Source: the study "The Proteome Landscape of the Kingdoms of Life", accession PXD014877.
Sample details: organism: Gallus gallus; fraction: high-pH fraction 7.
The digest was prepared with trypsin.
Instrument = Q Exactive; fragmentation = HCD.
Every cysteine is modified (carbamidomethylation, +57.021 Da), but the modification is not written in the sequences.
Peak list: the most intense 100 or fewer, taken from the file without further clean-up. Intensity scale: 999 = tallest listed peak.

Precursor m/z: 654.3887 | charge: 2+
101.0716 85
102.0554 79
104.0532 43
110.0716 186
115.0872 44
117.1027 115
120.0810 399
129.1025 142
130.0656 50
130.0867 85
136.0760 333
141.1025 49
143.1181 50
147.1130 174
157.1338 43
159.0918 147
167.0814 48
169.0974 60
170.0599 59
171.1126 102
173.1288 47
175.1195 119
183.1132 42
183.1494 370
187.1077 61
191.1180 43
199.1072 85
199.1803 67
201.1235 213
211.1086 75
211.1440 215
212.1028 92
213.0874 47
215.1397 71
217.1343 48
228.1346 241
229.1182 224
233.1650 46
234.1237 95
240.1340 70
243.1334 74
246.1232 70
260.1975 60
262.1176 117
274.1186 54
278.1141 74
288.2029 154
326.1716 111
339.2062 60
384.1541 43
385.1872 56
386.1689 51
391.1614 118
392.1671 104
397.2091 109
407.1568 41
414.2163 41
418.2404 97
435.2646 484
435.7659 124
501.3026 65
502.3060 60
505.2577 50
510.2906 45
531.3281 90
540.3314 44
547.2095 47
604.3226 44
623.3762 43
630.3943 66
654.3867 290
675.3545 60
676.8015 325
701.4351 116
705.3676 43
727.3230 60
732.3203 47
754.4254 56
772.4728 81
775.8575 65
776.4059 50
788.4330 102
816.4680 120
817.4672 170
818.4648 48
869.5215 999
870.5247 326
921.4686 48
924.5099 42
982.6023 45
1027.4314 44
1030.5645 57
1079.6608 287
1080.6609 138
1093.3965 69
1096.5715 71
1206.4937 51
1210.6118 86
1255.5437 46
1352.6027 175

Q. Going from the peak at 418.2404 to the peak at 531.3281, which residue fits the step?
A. The spacing of 113.0877 matches leucine or isoleucine (L/I), whose residue mass is 113.0841.

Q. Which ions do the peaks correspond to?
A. 175.1195 = y1 +R, 418.2404 = y4 +GSV, 531.3281 = y5 +L, 630.3943 = y6 +V, 701.4351 = y7 +A, 772.4728 = y8 +A, 869.5215 = y9 +P, 435.2646 = y9^2, 982.6023 = y10 +L, 1079.6608 = y11 +P, 540.3314 = y11^2, 229.1182 = b2 +VE, 326.1716 = b3 +P, 211.1086 = b2-H2O, 201.1235 = a2, 654.3867 = precursor^2, 240.1340 = int(PAA), 339.2062 = int(PAAV), 102.0554 = E immonium, 435.7659 = y9^2+i, 870.5247 = y9+i, 1080.6609 = y11+i

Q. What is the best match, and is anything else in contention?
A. VEPLPAAVLGSVR - 0.99

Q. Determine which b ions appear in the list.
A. b2 and b3.